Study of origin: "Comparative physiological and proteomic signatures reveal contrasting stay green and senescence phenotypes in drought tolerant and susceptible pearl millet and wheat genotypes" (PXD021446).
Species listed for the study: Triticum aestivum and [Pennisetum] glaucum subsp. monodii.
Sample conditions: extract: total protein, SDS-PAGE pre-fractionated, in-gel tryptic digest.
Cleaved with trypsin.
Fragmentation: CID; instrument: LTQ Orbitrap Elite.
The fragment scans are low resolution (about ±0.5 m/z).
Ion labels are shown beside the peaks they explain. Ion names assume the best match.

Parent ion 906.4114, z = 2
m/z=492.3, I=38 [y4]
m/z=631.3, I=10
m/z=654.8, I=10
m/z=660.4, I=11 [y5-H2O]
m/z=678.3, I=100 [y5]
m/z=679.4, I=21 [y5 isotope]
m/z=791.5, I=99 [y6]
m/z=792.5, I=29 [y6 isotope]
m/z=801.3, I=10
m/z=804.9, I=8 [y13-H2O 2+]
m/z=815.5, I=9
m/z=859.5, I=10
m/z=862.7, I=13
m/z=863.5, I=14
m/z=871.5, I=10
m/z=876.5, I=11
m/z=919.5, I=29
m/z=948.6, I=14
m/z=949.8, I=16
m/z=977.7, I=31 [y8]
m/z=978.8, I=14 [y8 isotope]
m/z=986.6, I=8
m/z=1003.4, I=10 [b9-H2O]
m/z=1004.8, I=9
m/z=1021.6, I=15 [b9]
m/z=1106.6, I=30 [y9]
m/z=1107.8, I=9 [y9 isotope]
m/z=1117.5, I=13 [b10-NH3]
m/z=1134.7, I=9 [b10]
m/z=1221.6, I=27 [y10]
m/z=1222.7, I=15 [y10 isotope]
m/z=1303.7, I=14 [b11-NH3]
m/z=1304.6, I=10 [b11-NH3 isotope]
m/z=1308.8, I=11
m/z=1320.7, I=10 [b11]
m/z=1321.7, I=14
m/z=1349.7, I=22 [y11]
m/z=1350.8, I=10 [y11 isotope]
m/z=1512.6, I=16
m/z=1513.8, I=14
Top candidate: NANYQDESVLWTESR
Probability correct: 99%
Next best: none
Elemental formula: C77H114N22O29; Explained intensity: 71%; Cleavages seen: 7 of 14; Precursor neutral mass: 1810.808 Da; Residues the ladder does not order: N1-Y4, S8-V9, T12-R15